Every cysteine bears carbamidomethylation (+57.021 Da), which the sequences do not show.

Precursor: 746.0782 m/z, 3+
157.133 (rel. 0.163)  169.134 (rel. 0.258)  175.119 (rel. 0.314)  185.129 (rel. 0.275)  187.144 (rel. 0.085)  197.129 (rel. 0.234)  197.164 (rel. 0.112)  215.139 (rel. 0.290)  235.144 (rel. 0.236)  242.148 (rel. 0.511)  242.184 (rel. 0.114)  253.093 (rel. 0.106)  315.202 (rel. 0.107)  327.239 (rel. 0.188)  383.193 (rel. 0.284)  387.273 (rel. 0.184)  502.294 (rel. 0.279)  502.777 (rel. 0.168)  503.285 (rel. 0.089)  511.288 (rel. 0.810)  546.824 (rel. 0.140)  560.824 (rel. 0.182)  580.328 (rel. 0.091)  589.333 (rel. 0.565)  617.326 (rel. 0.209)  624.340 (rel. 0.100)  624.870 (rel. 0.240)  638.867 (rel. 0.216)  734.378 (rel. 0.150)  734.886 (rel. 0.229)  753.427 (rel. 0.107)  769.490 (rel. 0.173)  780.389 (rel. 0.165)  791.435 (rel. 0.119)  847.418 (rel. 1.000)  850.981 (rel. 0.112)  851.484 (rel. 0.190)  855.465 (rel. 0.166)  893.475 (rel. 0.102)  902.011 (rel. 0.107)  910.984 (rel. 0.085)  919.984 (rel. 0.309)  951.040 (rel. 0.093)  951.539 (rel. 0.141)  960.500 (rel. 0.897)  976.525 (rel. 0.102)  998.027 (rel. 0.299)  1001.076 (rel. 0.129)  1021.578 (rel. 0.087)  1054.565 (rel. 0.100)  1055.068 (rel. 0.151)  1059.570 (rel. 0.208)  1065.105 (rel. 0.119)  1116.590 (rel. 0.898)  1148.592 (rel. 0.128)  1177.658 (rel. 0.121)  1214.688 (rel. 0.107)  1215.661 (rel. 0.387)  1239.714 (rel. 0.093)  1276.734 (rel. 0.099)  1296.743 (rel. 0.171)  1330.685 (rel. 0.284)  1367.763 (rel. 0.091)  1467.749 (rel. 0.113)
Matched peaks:
157.13	int. IA-CO
175.12	y_1
185.13	int. IA
187.14	int. LT-CO
197.13	int. LT-H2O
215.14	int. LT
242.18	b_2
253.09	int. HD
387.27	y_3
502.29	y_4
502.78	b_9-NH3++
511.29	b_9++
560.82	b_10++
580.33	b_11-H2O++
589.33	b_11++
617.33	y_5
638.87	b_12++
734.38	y_13++
734.89	y_13++ isotope
769.49	b_7
847.42	y_7
960.50	y_8
998.03	y_18++
1021.58	b_9
1054.57	y_19++
1055.07	y_19++ isotope
1059.57	y_9
1116.59	y_10
1177.66	b_11
1215.66	y_11
1276.73	b_12
1330.69	y_12
1467.75	y_13
Top candidate: KLTLEIAHDVGVLTEDDIVR
Chance of being right: 99%
Modifications: none
Theoretical neutral mass: 2235.2111 Da
Explained intensity: 66%
Bond coverage: 13 of 19
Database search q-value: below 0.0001
Protein: DNA-directed RNA polymerase subunit beta (rpoB, Q0RRT0)
Protein positions: 295-314
Taxon: Frankia alni
Measured neutral mass: 2235.213 Da
Residues the ladder does not order: T3-A7, T14-E15, I18-V19

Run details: Species sampled: Frankia alni ACN14a. Experimental condition: strain: ACN14a. Proteolysis was carried out with trypsin. The instrument used was Q Exactive.